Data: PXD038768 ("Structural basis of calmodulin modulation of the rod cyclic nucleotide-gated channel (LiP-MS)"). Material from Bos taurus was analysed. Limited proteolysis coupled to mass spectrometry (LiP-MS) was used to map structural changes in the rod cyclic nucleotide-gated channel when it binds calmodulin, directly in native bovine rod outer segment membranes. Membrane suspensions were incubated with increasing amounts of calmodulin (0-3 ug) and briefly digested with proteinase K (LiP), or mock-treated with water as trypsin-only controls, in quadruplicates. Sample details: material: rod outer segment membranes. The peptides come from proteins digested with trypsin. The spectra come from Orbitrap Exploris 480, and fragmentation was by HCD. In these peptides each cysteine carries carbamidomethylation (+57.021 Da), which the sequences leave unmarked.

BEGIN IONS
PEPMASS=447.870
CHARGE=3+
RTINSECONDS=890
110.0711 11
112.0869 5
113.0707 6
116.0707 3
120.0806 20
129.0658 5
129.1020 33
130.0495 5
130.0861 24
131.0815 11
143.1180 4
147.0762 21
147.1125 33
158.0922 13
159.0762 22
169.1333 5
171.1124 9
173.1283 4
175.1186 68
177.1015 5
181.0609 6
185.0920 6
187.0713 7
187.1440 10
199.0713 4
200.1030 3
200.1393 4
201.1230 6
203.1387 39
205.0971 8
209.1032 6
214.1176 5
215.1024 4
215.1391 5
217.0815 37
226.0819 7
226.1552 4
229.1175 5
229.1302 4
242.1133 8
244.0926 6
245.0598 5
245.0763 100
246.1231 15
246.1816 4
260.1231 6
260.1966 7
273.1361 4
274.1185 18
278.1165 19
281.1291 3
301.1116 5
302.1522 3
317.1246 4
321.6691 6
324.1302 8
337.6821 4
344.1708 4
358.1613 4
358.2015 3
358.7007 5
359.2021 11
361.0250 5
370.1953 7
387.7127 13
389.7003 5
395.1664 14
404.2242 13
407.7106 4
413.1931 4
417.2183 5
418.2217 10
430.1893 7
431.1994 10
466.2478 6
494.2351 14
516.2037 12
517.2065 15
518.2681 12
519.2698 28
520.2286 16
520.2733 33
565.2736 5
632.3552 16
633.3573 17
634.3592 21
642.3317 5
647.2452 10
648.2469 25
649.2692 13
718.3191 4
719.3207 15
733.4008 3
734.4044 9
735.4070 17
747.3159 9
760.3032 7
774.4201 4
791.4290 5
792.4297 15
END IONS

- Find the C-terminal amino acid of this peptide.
  Arginine, written R.

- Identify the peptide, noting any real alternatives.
  AHDAVAQEGQCR (very strong, 99%)

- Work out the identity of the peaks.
  y1 175.1186, y4 520.2286, y5 649.2692, b2 209.1032, b3 324.1302, b4 395.1664, b5 494.2351, b6 565.2736, y1-NH3 158.0922, y6-NH3 760.3032, b9-H2O++ 431.1994, H immonium 110.0711, R-NH3 immonium 112.0869